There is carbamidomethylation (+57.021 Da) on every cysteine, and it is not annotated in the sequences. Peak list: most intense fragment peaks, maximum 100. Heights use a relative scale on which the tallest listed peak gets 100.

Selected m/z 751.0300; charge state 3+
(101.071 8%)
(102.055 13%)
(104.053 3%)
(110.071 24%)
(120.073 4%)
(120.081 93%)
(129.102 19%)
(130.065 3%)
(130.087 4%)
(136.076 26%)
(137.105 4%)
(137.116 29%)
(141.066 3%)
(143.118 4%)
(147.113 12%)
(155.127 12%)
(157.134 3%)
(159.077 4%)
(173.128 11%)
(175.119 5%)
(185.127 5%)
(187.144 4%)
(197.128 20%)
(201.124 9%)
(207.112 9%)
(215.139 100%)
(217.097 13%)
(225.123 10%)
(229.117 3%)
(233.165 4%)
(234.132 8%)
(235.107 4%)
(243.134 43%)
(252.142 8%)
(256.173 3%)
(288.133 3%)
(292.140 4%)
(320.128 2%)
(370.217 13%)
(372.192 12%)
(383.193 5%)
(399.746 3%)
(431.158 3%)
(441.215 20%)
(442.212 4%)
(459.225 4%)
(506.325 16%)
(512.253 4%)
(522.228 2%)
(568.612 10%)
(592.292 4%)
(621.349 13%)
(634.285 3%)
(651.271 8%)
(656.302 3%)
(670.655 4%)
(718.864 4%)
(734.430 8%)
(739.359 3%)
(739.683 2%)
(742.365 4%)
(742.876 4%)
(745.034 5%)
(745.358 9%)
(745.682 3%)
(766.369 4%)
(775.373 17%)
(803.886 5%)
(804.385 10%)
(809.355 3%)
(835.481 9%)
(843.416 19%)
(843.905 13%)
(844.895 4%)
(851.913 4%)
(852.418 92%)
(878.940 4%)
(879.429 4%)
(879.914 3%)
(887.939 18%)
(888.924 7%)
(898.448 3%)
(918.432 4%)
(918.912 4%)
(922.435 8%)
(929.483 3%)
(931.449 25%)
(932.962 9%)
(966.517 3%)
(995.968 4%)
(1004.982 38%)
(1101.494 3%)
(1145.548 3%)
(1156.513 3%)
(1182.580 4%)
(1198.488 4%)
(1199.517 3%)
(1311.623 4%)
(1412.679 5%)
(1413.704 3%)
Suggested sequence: ELFSAPGHTEESM(ox)TIDKNTK
Assignment confidence: fairly high, 90%
Modified residues: oxidation on M13
Elemental formula: C95H151N25O36S
Calculated monoisotopic mass: 2250.0474 Da
Mass error: +9.2 ppm
Source protein: Proliferation marker protein Ki-67 (MKI67, P46013)
Protein's organism: Homo sapiens
Ion assignments: 102.055 is a1, 104.053 is imm. M, 110.071 is imm. H, 120.081 is imm. F, 129.102 is y1-H2O, 130.087 is y1-NH3, 141.066 is int SA-H2O, 147.113 is y1, 159.077 is int SA, 215.139 is a2, 225.123 is b2-H2O, 243.134 is b2, 372.192 is b3-H2O, 459.225 is b4-H2O, 634.285 is b12-H2O^2+, 656.302 is y11^2+, 745.034 is p-H2O^3+, 745.358 is p-NH3^3+, 766.369 is y13-H2O^2+, 775.373 is y13^2+, 803.886 is y14^2+, 843.416 is y15-H2O^2+, 843.905 is y15-NH3^2+, 852.418 is y15^2+, 878.940 is y16-H2O^2+, 879.429 is y16-NH3^2+, 887.939 is y16^2+, 922.435 is b9-H2O, 931.449 is y17^2+, 966.517 is y8, 995.968 is y18-H2O^2+, 1004.982 is y18^2+, 1182.580 is y10, 1311.623 is y11, 1412.679 is y12

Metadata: Taxonomy: Homo sapiens. Sample conditions: material: formalin-fixed paraffin-embedded tumor tissue; clinical group: diffuse large B-cell lymphoma; mixed: patient tumor and super-SILAC cell line standard; extract: tryptic peptides, strong anion exchange fractionation. The sample was digested using trypsin. Fragmentation by HCD.